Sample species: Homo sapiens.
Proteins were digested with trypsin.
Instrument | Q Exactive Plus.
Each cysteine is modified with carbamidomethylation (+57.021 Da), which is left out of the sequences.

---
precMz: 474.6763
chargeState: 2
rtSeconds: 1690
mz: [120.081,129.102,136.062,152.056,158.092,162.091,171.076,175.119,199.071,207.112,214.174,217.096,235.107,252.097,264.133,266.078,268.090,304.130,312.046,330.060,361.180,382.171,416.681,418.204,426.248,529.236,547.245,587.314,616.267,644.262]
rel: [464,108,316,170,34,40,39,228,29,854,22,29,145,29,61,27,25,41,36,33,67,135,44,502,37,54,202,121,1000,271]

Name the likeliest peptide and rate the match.
SFS(ph)EGGER (99%)

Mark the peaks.
120.08 is immonium F | 158.09 is y1-NH3 | 175.12 is y1 | 207.11 is a2 | 217.10 is b2-H2O | 235.11 is b2 | 304.13 is b3-H3PO4 | 361.18 is y3 | 382.17 is y7-H3PO4²⁺ | 418.20 is y4 | 529.24 is y5-H2O | 547.25 is y5 | 616.27 is y6-H3PO4

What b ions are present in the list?
b2.

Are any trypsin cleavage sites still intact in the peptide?
None present.